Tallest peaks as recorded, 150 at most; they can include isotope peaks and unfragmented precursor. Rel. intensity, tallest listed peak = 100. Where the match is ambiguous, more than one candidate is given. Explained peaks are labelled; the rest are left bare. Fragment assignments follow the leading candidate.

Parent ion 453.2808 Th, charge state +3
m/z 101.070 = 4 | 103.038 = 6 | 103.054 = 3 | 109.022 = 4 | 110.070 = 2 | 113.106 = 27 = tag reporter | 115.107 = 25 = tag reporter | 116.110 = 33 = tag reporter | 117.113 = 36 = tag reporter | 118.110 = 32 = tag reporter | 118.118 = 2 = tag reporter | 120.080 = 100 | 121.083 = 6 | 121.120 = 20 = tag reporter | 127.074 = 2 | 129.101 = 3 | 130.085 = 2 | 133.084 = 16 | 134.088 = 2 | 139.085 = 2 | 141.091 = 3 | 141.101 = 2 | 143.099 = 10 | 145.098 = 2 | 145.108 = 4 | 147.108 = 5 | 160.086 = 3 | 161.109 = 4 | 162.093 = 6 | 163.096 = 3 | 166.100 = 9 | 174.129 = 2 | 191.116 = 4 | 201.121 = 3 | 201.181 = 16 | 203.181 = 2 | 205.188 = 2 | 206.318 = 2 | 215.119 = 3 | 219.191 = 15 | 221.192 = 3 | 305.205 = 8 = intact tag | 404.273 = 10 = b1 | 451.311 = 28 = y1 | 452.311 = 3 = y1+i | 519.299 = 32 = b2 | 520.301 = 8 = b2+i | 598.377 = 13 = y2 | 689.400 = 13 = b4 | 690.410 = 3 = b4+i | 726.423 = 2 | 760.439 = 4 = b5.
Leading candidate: [+304.2054]-VDLGAFK[+304.2054]
Confidence in the match: secure, 99%
Modifications: an iTRAQ 8-plex tag on the N-terminus and an iTRAQ 8-plex tag on K7 | Monoisotopic mass: 1356.8227 Da | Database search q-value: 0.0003 | From protein: Large ribosomal subunit protein eL6 (RpL6, Q9V9W3) | Residues: 171-177 | Species: Drosophila melanogaster | Observed mass: 1356.821 Da | Order taken from the database: L3-G4

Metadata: The analysed material came from Drosophila melanogaster. Sample details: material: male reproductive system (testis, accessory gland, ejaculatory duct, ejaculatory bulb); extract: TiO2 phosphopeptide enrichment; mixed conditions: Wolbachia wMel-infected and uninfected males, 3 replicates each. The digestion used trypsin. Instrument used: Q Exactive HF. Fragmentation used: HCD.